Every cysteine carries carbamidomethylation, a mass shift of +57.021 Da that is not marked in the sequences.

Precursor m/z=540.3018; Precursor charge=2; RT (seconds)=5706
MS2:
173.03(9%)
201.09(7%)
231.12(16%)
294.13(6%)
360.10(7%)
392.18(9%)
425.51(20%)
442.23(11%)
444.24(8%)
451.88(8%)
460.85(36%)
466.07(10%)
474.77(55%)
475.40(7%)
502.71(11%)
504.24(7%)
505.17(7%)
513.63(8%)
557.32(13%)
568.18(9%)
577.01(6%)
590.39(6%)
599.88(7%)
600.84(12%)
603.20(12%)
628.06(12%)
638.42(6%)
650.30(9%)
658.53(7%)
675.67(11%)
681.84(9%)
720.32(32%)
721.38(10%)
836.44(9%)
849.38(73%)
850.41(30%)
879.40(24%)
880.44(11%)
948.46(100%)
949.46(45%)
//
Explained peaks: 231.12 [y2], 360.10 [y3], 879.40 [y7], 201.09 [b2], 444.24 [b4], 557.32 [b5], 720.32 [b6], 849.38 [b7], 948.46 [b8], 474.77 [b8^2], 505.17 [y4-H2O], 173.03 [a2], 721.38 [b6 iso1], 850.41 [b7 iso1], 880.44 [y7 iso1], 949.46 [b8 iso1]
Ranking:
1. SLDKLYEVI	99%
Formula: C50H82N10O16
Calculated monoisotopic mass: 1078.5910 Da
Precursor mass error: -1.8 ppm
Share of listed intensity explained: 64%
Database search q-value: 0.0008
From protein: Cys-Gly metallodipeptidase dug1 (dug1, Q9P6I2)
Position in protein: 4-12
Organism: Schizosaccharomyces pombe
Peptide ends: one end was not made by the enzyme

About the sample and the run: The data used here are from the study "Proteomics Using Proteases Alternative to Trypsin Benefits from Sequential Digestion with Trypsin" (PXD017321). Taxon: Schizosaccharomyces pombe OY26. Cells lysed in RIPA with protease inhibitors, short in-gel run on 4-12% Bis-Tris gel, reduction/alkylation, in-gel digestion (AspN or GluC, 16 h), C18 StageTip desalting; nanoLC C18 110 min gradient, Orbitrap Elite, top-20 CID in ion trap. Sample details: strain: oy26; material: whole cell lysate; extract: in-gel digest with AspN. Digested with Asp-N. Spectra from LTQ Orbitrap Elite, fragmentation method CID. Low-resolution MS/MS; allow 0.5 m/z on fragment masses.